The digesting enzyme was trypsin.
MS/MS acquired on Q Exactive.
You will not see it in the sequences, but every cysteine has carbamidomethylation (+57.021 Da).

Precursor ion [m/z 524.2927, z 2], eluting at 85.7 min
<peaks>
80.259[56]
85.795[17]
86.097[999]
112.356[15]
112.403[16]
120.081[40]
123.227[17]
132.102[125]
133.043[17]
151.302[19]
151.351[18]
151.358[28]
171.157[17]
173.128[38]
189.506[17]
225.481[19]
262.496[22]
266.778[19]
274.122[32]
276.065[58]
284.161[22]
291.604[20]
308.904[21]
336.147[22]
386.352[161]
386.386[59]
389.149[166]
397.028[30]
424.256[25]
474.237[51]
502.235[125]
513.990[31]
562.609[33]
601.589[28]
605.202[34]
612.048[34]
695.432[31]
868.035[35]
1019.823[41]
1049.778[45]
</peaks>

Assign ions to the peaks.
86.097 = imm(L/I), 132.102 = y1, 133.043 = imm(C(cam)), 274.122 = b2, 276.065 = int CD, 389.149 = b3, 474.237 = a4, 502.235 = b4

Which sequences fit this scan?
LCDILTSLL
Conf.: strong

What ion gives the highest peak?
Assignment for m/z 86.097: imm(L/I), i.e. the immonium ion of leucine or isoleucine.

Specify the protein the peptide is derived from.
Ribosomal RNA small subunit methyltransferase A (rsmA, A0A0B7GT92, Treponema phagedenis), residues 279 to 287.

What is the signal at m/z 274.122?
The annotation at m/z 274.122 is b2, which stands for the first 2 residues (LC), charge 1+.